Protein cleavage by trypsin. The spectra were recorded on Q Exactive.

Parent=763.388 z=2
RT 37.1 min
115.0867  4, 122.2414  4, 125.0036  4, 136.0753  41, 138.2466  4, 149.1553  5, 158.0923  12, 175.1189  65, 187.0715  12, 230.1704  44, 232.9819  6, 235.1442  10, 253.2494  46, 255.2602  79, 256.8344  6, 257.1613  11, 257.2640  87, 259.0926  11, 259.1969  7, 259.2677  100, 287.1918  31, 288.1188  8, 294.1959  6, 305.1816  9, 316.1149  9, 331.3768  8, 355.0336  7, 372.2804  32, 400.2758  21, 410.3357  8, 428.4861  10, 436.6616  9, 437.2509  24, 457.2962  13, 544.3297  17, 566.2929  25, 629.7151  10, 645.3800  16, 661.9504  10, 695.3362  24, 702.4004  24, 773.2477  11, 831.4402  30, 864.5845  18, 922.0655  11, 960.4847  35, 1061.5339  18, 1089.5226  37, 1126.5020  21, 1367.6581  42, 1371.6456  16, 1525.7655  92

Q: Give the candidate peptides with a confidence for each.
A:
1. (+229.16)-GIGSTGEEEYVR - almost certain, 99%

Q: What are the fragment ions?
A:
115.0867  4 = unassigned, 122.2414  4 = unassigned, 125.0036  4 = unassigned, 136.0753  41 = immonium Y, 138.2466  4 = unassigned, 149.1553  5 = unassigned, 158.0923  12 = y1-17, 175.1189  65 = y1, 187.0715  12 = internal GE, 230.1704  44 = tag ion, 232.9819  6 = unassigned, 235.1442  10 = unassigned, 253.2494  46 = unassigned, 255.2602  79 = unassigned, 256.8344  6 = unassigned, 257.1613  11 = y2-17, 257.2640  87 = unassigned, 259.0926  11 = internal EE, 259.1969  7 = a1, 259.2677  100 = unassigned, 287.1918  31 = b1, 288.1188  8 = internal TGE, 294.1959  6 = unassigned, 305.1816  9 = unassigned, 316.1149  9 = internal GEE, 331.3768  8 = unassigned, 355.0336  7 = unassigned, 372.2804  32 = a2, 400.2758  21 = b2, 410.3357  8 = unassigned, 428.4861  10 = unassigned, 436.6616  9 = unassigned, 437.2509  24 = y3, 457.2962  13 = b3, 544.3297  17 = b4, 566.2929  25 = y4, 629.7151  10 = unassigned, 645.3800  16 = b5, 661.9504  10 = unassigned, 695.3362  24 = y5, 702.4004  24 = b6, 773.2477  11 = unassigned, 831.4402  30 = b7, 864.5845  18 = unassigned, 922.0655  11 = unassigned, 960.4847  35 = b8, 1061.5339  18 = a9, 1089.5226  37 = b9, 1126.5020  21 = y10, 1367.6581  42 = unassigned, 1371.6456  16 = unassigned, 1525.7655  92 = precursor

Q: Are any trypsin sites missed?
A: No, none.

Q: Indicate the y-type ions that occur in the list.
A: y1, y3, y4, y5 and y10.

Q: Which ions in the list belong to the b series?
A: b1, b2, b3, b4, b5, b6, b7, b8 and b9.

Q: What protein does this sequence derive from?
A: Dehydrin (KIW84_011009, A0A9D4YMF5, Pisum sativum), residues 287 to 298.